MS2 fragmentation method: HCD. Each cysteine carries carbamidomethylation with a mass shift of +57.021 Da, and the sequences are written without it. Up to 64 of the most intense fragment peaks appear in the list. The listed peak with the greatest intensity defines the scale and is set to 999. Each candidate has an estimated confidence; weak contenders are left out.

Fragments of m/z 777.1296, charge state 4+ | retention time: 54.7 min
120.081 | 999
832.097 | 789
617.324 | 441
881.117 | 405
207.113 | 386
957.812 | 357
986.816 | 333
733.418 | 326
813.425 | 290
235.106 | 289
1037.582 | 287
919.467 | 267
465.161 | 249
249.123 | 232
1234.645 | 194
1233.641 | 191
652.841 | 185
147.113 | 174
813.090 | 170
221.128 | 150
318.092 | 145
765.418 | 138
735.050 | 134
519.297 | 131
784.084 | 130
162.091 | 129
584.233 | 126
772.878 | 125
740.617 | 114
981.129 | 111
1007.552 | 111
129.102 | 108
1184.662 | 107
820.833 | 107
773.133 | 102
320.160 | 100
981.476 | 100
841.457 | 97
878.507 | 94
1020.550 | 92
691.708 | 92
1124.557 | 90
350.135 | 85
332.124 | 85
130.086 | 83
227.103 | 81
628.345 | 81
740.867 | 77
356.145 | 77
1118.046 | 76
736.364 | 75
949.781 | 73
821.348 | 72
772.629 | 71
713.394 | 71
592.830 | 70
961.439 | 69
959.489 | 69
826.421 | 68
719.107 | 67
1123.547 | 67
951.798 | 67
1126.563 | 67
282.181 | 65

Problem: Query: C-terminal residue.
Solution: Lysine, i.e. K.

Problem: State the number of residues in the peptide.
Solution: 29 residues in total.

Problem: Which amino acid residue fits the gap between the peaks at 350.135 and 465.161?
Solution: A gap of 115.026 fits aspartate (D), residue mass 115.027.

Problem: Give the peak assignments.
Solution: y1+ +K (147.113), y8+ (713.394), y11+ +PAR (1037.582), y11++ (519.297), y12+ +F (1184.662), y12++ (592.830), y13++ +A (628.345), y15++ +PL (733.418), y17++ +SE (841.457), y21+++ (735.050), y22+++ +F (784.084), y23+++ +S (813.090), y24+++ +G (832.097), y25+++ +F (881.117), y26+++ +D (919.467), y27+++ +D (957.812), y28+++ +S (986.816), b2+ +FS (235.106), b3+ +D (350.135), b4+ +D (465.161), b14++ (820.833), b17++ +PLA (961.439), y1-H2O+ (129.102), y1-NH3+ (130.086), y11-NH3+ (1020.550), b3-H2O+ (332.124), a2+ (207.113), p-H2O++++ (772.629), p-NH3++++ (772.878), EP internal (227.103), PLA internal (282.181), SDD internal (318.092), F immonium (120.081), p-NH3++++ iso1 (773.133), y23+++ iso1 (813.425)

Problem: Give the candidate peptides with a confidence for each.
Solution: FSDDFGSFMRPHSEPLAFPARPGGAGNIK - almost certain

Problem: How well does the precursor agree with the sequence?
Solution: The computed m/z is 777.1304; the error is therefore -1.1 ppm.

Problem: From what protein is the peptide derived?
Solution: Heat shock protein beta-7 (HSPB7, Q9UBY9), residues 48 to 76.

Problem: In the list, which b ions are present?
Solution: b2, b3, b4, b14 and b17.

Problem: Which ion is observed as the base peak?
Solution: Assignment for m/z 120.081: F immonium, i.e. the immonium ion of phenylalanine.